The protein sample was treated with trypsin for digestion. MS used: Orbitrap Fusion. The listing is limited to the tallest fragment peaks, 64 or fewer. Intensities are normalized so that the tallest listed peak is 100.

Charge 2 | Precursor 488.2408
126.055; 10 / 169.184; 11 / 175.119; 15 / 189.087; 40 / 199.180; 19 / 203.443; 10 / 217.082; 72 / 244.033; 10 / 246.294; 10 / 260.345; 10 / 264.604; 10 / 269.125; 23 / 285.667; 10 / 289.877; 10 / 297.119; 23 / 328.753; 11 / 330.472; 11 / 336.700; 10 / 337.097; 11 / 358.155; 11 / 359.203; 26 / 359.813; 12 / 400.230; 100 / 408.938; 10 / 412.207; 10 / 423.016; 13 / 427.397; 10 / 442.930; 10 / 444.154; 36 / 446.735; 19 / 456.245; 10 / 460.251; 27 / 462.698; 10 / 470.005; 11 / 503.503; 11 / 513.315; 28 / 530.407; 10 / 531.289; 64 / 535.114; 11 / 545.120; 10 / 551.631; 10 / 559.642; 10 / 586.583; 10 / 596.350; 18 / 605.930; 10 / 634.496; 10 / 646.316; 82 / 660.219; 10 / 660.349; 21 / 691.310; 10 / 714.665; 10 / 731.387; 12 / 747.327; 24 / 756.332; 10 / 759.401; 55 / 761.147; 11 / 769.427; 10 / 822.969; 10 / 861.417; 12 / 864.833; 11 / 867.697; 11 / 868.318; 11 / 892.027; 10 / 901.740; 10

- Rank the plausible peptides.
  - SELDATSPR | 0.99

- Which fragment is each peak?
  646.316 [y6], 217.082 [b2], 531.289 [y5], 759.401 [y7], 189.087 [a2], 460.251 [y4], 359.203 [y3], 175.119 [y1]